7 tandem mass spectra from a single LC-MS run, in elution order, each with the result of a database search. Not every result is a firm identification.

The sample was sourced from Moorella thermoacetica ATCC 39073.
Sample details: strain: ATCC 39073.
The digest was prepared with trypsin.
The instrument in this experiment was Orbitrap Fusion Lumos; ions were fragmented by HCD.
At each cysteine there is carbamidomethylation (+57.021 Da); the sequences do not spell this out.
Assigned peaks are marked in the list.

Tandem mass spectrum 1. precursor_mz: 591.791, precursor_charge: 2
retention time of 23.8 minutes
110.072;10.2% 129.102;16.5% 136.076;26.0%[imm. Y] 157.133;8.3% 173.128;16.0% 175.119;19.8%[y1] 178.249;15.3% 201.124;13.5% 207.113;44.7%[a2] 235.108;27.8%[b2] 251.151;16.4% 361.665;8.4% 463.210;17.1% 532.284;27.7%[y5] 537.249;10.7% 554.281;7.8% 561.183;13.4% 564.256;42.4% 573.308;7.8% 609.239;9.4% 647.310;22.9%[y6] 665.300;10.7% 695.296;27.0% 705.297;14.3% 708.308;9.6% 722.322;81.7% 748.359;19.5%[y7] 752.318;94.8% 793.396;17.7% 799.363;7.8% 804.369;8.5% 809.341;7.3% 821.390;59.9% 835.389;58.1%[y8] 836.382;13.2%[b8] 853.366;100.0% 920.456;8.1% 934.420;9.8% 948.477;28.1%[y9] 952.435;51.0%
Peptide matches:
  AYLSTN[Deamidated]NATAR, 98%
Elemental formula: C49H79N15O19 | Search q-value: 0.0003 | Order not shown by the fragments: A1-Y2, N7-A8, T9-A10

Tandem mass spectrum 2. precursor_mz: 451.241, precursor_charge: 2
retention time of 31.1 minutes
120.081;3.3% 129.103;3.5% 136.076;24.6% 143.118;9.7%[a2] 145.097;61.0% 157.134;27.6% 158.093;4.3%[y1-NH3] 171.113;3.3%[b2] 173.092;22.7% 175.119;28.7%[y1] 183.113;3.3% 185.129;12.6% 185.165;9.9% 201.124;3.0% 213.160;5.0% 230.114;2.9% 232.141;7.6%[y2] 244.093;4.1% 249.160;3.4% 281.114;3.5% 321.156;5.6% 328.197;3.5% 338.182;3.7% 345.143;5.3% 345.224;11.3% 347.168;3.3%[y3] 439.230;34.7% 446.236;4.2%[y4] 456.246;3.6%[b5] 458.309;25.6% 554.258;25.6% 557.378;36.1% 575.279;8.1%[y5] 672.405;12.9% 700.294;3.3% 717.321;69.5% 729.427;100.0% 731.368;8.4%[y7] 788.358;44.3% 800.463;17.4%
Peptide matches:
  GLGVEVN[Deamidated]GR, 90%
Elemental formula: C37H64N12O14 | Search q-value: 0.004 | Order not shown by the fragments: G1-L2, G3-V4

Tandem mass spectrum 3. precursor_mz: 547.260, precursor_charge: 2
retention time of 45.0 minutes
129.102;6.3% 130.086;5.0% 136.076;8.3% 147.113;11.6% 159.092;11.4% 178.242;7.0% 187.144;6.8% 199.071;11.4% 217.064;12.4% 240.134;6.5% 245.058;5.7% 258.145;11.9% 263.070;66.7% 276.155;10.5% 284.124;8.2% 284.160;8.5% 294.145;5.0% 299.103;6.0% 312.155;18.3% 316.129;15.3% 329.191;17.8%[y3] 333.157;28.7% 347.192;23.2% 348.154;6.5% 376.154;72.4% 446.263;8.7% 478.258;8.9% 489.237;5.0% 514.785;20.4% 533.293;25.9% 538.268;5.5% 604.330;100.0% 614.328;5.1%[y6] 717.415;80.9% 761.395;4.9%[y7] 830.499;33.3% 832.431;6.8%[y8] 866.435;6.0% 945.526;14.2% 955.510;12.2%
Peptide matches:
  CTAFGIDPGR, 80%

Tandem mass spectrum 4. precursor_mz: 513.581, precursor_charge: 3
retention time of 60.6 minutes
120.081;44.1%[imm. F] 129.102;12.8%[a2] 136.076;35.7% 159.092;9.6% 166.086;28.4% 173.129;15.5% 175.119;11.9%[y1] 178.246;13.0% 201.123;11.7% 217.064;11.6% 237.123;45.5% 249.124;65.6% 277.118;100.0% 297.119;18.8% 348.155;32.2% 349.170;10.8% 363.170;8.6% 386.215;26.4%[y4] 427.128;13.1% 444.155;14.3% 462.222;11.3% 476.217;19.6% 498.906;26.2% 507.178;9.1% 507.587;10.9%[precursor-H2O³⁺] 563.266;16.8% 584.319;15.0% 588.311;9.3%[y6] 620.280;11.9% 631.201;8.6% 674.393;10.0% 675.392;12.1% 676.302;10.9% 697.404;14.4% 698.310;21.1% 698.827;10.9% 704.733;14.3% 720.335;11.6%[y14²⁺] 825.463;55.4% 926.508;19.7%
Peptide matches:
  VGVLFGNPETTPGGR with a calcium ion in place of two protons (+37.947 Da) (unlocalised), 40%

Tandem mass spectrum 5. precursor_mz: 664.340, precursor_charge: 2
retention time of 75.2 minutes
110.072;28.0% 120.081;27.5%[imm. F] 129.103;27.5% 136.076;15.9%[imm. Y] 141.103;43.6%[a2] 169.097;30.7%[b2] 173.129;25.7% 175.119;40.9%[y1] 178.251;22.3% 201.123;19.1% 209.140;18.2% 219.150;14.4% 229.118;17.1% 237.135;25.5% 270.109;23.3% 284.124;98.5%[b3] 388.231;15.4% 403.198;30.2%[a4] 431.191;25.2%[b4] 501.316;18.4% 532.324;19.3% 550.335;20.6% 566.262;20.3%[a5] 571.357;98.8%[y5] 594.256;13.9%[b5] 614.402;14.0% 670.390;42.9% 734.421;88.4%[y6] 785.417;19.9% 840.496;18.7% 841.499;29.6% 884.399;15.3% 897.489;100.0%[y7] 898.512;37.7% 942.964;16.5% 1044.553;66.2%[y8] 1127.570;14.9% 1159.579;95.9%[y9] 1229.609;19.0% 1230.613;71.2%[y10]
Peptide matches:
  PADFYYPIVSR, 99%
Elemental formula: C64H90N14O17 | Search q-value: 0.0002 | Protein's organism: Moorella thermoacetica | Order not shown by the fragments: P7-S10

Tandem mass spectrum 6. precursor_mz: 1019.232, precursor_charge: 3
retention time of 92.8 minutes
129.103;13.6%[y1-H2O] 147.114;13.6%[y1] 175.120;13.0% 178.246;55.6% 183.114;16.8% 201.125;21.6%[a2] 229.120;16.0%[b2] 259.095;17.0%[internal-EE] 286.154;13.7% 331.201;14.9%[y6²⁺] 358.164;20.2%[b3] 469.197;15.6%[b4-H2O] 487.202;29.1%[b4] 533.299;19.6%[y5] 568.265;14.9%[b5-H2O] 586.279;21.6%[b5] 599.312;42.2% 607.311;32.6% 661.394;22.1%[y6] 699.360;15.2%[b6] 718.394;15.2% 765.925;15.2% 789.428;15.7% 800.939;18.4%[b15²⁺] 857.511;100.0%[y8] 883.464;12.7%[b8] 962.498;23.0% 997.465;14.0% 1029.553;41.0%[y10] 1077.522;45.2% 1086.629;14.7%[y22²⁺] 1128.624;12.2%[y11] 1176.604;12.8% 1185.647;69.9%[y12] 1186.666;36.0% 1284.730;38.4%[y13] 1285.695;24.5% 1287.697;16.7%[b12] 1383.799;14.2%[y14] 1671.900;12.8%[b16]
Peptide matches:
  EVEEVLLAHPAVLEAAVVGVGDPVKGETVK as its M+1 isotope, 99%
Elemental formula: C137H228N34O44 | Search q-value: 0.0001 | Protein's organism: Moorella thermoacetica | Order not shown by the fragments: E1-V2, L7-A8, H9-V12, L13-A15, G21-D22, P23-V24, G26-V29

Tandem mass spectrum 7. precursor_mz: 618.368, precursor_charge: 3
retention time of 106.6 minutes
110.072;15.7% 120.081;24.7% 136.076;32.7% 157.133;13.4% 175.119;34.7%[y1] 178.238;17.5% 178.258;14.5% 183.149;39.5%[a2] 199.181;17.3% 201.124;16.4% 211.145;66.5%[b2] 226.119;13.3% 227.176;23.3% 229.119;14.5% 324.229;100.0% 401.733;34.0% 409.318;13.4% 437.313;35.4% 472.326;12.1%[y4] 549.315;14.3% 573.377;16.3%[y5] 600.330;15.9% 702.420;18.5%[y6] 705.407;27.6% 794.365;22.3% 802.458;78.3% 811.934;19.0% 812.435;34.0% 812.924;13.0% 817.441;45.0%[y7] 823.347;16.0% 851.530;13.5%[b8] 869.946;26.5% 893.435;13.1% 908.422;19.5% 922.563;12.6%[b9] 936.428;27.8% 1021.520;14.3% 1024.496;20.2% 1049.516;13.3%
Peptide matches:
  LPVIVTLDALDETALIR as its M+1 isotope, 98%
Elemental formula: C84H146N20O26 | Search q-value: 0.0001 | Protein's organism: Moorella thermoacetica | Order not shown by the fragments: L1-P2, V3-D8, A14-I16